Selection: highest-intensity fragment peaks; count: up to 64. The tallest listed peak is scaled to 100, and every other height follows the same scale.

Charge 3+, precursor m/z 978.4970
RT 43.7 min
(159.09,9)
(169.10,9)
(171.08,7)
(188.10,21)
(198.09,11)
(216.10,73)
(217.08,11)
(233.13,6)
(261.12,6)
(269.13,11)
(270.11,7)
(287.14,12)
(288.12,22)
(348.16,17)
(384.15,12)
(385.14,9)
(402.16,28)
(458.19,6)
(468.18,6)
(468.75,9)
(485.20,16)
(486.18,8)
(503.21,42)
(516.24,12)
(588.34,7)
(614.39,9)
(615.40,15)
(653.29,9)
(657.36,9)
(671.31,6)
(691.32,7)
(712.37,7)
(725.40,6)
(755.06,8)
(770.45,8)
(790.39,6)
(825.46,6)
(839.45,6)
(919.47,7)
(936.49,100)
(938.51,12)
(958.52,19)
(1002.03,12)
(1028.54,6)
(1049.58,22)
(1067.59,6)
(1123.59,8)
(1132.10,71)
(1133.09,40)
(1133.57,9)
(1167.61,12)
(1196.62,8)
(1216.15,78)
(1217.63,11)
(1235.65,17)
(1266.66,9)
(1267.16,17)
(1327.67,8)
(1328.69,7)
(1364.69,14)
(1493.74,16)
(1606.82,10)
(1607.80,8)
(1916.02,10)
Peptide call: NTADTPAPYSPVLLEEWLPNHQDVVK
Probability: 0.99
PTMs: none
Explained intensity: 82%
Backbone bonds with an ion: 17 of 25
Organism: Cellulophaga lytica
Neutral mass: 2932.469 Da
Peptide ends: one end was not made by the enzyme
Peaks accounted for: 936.49 [y8], 1216.15 [y21^2+], 216.10 [b2], 1132.10 [y19^2+], 503.21 [b5], 402.16 [b4], 288.12 [internal TAD], 1049.58 [y9], 188.10 [a2], 958.52 [y16^2+], 1267.16 [y22^2+ isotope], 348.16 [internal PYS], 1235.65 [y10], 485.20 [b5-H2O], 1493.74 [y12], 1364.69 [y11], 384.15 [b4-H2O], 1167.61 [y20^2+], 1002.03 [y17^2+], 287.14 [b3], 516.24 [internal PAPYS], 198.09 [b2-H2O], 1217.63 [y10-H2O], 269.13 [b3-H2O], 1606.82 [y13], 1916.02 [y16], 657.36 [internal PYSPVL], 385.14 [b4-NH3], 159.09 [Imm-W], 1266.66 [y22^2+], 468.75 [y8^2+], 653.29 [b7-H2O], 169.10 [internal PA], 1327.67 [b13], 486.18 [b5-NH3], 1123.59 [y19-NH3^2+], 270.11 [b3-NH3], 588.34 [y5], 691.32 [internal PNHQDV], 919.47 [y8-NH3], 261.12 [internal PY], 839.45 [y7], 233.13 [internal PY-CO], 671.31 [b7], 725.40 [y6]

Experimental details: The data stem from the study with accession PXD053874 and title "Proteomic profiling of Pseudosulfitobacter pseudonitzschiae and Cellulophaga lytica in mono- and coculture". Organisms in this study: Cellulophaga lytica and Pseudosulfitobacter pseudonitzschiae. Digestion enzyme: trypsin. Fragmentation: HCD; instrument: Orbitrap Exploris 480.